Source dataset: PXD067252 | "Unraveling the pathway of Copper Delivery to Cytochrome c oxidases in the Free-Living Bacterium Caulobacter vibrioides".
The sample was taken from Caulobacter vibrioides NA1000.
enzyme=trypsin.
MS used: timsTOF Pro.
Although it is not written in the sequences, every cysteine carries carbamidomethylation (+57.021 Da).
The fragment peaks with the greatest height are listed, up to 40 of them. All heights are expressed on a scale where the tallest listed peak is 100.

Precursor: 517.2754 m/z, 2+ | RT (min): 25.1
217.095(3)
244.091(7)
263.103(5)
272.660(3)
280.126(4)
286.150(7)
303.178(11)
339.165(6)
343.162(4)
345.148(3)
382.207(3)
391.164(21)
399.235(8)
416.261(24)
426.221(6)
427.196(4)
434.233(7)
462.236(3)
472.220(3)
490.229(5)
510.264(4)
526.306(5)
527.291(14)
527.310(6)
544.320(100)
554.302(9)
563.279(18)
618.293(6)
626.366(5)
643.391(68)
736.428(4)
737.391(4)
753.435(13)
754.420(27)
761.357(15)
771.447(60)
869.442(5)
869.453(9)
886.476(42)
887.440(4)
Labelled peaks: 303.18 y2 +QR | 416.26 y3 +L | 544.32 y4 +Q | 643.39 y5 +V | 771.45 y6 +Q | 886.48 y7 +D | 263.10 b2 +FD | 391.16 b3 +Q | 490.23 b4 +V | 618.29 b5 +Q | 286.15 y2-NH3 | 399.24 y3-NH3 | 526.31 y4-H2O | 527.29 y4-NH3 | 626.37 y5-NH3 | 754.42 y6-NH3 | 869.45 y7-NH3 | 472.22 b4-H2O | 462.24 a4 | 244.09 DQ internal | 343.16 DQV internal
Candidate: FDQVQLQR
Probability correct: 99%
Also possible: none found
Mods: none
Theoretical neutral mass: 1032.5352 Da
Backbone bonds with an ion: 6 of 7
Protein's organism: Caulobacter vibrioides
Precursor neutral mass: 1032.536 Da
Order not shown by the fragments: Q7-R8